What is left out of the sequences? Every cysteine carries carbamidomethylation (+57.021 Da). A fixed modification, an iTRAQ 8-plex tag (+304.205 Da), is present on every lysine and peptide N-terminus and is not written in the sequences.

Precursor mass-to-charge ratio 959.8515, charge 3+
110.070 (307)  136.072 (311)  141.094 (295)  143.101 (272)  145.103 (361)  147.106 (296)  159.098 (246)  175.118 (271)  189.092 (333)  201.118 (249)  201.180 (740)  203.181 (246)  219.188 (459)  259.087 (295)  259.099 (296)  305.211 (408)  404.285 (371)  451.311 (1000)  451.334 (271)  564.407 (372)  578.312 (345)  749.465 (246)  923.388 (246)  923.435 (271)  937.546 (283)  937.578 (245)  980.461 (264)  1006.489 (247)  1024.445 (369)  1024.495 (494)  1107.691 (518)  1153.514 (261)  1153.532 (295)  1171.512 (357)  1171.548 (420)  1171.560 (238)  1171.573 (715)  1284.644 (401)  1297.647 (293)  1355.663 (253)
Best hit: SGETEDTFIADLSVGLSTGQIK selected as M+1 [90%]
Chemical formula: C111[13C]14H206N30[15N]2O44
Calculated monoisotopic mass: 2875.5276 Da
Matched intensity: 34%
Backbone bonds with an ion: 10 of 21
Fragment matches:
110.070 (307)(n/a)  136.072 (311)(n/a)  141.094 (295)(n/a)  143.101 (272)(n/a)  145.103 (361)(n/a)  147.106 (296)(n/a)  159.098 (246)(n/a)  175.118 (271)(n/a)  189.092 (333)(n/a)  201.118 (249)(n/a)  201.180 (740)(n/a)  203.181 (246)(n/a)  219.188 (459)(n/a)  259.087 (295)(n/a)  259.099 (296)(n/a)  305.211 (408)(n/a)  404.285 (371)(n/a)  451.311 (1000)(y1)  451.334 (271)(n/a)  564.407 (372)(y2)  578.312 (345)(b3)  749.465 (246)(n/a)  923.388 (246)(n/a)  923.435 (271)(b6)  937.546 (283)(n/a)  937.578 (245)(y6)  980.461 (264)(n/a)  1006.489 (247)(b7-H2O)  1024.445 (369)(n/a)  1024.495 (494)(b7)  1107.691 (518)(y8)  1153.514 (261)(n/a)  1153.532 (295)(b8-H2O)  1171.512 (357)(n/a)  1171.548 (420)(b8)  1171.560 (238)(n/a)  1171.573 (715)(n/a)  1284.644 (401)(b9)  1297.647 (293)(n/a)  1355.663 (253)(b10)

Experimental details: Source organism: Arachis hypogaea. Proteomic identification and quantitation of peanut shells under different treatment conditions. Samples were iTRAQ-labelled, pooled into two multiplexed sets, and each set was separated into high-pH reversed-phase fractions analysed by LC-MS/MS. Sample details: run type: fraction series; material: shell; extract: high-pH reversed-phase peptide fraction; itraq channels: mixed treatment conditions. The digest was prepared with trypsin. Measured on TripleTOF 5600.